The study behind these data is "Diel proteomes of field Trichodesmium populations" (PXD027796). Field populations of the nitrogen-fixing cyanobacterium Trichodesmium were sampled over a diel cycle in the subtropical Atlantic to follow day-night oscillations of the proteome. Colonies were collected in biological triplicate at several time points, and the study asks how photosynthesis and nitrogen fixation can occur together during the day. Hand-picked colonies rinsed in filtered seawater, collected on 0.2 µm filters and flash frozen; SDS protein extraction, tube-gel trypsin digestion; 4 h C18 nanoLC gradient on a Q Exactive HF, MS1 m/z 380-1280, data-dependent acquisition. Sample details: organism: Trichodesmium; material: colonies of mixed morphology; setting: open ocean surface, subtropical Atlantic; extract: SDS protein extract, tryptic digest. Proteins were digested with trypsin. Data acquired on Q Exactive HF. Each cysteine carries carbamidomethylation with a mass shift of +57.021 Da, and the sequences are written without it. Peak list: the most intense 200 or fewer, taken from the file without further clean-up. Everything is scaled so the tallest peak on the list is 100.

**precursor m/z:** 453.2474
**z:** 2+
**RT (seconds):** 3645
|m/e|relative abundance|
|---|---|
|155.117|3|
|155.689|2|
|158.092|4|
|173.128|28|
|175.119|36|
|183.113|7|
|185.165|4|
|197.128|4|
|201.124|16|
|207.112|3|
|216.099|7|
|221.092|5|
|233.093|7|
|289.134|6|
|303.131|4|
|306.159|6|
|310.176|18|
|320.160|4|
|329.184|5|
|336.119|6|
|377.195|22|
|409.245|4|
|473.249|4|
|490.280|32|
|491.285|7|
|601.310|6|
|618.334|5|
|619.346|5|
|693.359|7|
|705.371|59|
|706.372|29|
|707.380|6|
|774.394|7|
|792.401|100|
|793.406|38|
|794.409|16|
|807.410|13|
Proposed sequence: ISSQLAMR
Certainty: high
PTMs: none | Elemental formula: C37H68N12O12S | Error: +0.2 ppm | Bonds covered: 7 of 7 | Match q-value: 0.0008 | Order not shown by the fragments: none
Fragment ions: 158.09 -> y1-NH3, 173.13 -> a2, 175.12 -> y1, 183.11 -> b2-H2O, 201.12 -> b2, 216.10 -> internal SQ, 289.13 -> y2-NH3, 303.13 -> internal SSQ, 306.16 -> y2, 329.18 -> internal SQL, 377.20 -> y3, 473.25 -> y4-NH3, 490.28 -> y4, 491.29 -> y4 13C, 601.31 -> y5-NH3, 618.33 -> y5, 705.37 -> y6, 706.37 -> y6 13C, 707.38 -> y6 13C2, 774.39 -> y7-H2O, 792.40 -> y7, 793.41 -> y7 13C, 794.41 -> y7 13C2